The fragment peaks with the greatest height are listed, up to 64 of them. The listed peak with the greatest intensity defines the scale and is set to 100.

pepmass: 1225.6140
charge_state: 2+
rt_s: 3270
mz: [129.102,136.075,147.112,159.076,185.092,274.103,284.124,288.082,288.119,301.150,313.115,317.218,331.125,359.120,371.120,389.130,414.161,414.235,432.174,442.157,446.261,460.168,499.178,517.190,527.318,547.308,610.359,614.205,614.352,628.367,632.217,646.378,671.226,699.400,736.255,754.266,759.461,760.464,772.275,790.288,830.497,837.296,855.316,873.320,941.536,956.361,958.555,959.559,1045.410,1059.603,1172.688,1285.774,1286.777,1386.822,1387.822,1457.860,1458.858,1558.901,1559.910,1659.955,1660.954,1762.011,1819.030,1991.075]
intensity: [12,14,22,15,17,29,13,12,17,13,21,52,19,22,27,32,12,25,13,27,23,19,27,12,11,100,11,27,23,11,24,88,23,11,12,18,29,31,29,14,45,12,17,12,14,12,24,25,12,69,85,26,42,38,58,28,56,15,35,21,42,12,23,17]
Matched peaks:
* 129.10 = y1-18
* 147.11 = y1
* 159.08 = b2
* 274.10 = b3
* 288.08 = internal GDD
* 288.12 = internal TEG
* 301.15 = internal TQA
* 317.22 = y3
* 331.13 = internal GDGT
* 359.12 = internal GDDA
* 371.12 = b4-18
* 389.13 = b4
* 414.24 = internal LTQA
* 432.17 = a5
* 442.16 = b5-18
* 446.26 = y4
* 460.17 = b5
* 499.18 = b6-18
* 517.19 = b6
* 547.31 = y5
* 614.21 = b7-18
* 628.37 = y6-18
* 632.22 = b7
* 646.38 = y6
* 671.23 = b8-18
* 759.46 = y7
* 760.46 = y7 13C
* 772.28 = b9-18
* 790.29 = b9
* 830.50 = y8
* 873.32 = b10-18
* 941.54 = y9-17
* 958.56 = y9
* 959.56 = y9 13C
* 1045.41 = b12-18
* 1059.60 = y10
* 1172.69 = y11
* 1285.77 = y12
* 1286.78 = y12 13C
* 1386.82 = y13
* 1387.82 = y13 13C
* 1457.86 = y14
* 1458.86 = y14 13C
* 1558.90 = y15
* 1559.91 = y15 13C
* 1659.96 = y16
* 1660.95 = y16 13C
Top hit: TGDDAGDGTTTATILTQAIVTEGLK at M+1 - 0.90
Molecular formula: C102H173N27O42; Monoisotopic mass: 2448.2231 Da; Intensity explained: 85%; Cleavages seen: 21 of 24; Precursor neutral mass: 2449.213 Da (M+1 peak)

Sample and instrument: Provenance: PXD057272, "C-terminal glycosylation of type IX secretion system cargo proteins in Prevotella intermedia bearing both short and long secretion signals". This one is from Prevotella intermedia ATCC 25611 = DSM 20706. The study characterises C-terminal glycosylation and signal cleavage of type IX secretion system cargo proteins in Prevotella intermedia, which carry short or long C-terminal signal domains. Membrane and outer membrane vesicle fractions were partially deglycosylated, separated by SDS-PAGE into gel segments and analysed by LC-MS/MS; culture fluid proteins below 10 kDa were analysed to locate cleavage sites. Sample details: strain: ATCC 25611; medium: brain-heart infusion and tryptic soy broth with hemin, vitamin K and cysteine; time: 24 h growth. Digestion: trypsin. The mass spectrometer was Orbitrap Fusion Lumos.